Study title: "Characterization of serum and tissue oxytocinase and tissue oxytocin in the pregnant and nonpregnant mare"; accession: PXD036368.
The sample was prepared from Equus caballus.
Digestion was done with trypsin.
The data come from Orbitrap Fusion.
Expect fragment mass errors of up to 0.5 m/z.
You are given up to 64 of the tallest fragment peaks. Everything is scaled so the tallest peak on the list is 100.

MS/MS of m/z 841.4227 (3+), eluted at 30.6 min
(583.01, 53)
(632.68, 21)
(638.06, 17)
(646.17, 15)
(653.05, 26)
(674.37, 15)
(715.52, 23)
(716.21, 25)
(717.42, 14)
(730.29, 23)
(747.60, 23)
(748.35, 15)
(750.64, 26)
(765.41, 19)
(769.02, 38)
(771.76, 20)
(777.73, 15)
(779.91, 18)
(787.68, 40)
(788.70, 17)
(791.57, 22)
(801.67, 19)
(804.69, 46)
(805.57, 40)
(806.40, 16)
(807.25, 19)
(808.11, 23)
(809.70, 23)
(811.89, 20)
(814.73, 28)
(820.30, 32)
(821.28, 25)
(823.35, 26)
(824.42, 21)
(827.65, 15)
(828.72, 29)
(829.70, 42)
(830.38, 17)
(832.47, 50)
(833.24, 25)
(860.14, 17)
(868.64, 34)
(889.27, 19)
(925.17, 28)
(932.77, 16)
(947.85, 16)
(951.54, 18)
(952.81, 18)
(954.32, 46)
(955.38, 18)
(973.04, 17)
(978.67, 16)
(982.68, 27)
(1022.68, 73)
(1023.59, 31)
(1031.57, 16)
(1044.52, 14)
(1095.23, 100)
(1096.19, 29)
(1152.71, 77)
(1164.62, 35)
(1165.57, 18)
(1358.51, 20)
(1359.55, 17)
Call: AM[Oxidation]DPQDLQNTEVPIATTANLVHK
Reliability: very likely
Molecular formula: C107H176N30O38S; Error: -0.8 ppm; Intensity explained: 39%; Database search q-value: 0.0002; Source protein: RAB3 GTPase activating non-catalytic protein subunit 2 (RAB3GAP2, F7DAH6); Organism: Equus caballus
Peaks accounted for: 1095.23 [y20(2+)]; 1152.71 [y21(2+)]; 583.01 [y11(2+)]; 804.69 [y15(2+)]; 954.32 [y9]; 769.02 [y21(3+)]; 1164.62 [y11]; 868.64 [y16(2+)]; 820.30 [b15(2+)]; 925.17 [y17(2+)]; 982.68 [y18(2+)]; 747.60 [y14(2+)]; 632.68 [y12(2+)]; 1358.51 [b12]; 765.41 [y7-17]; 955.38 [y9 13C]; 1165.57 [y11 13C]; 1359.55 [b12 13C]; 674.37 [b6]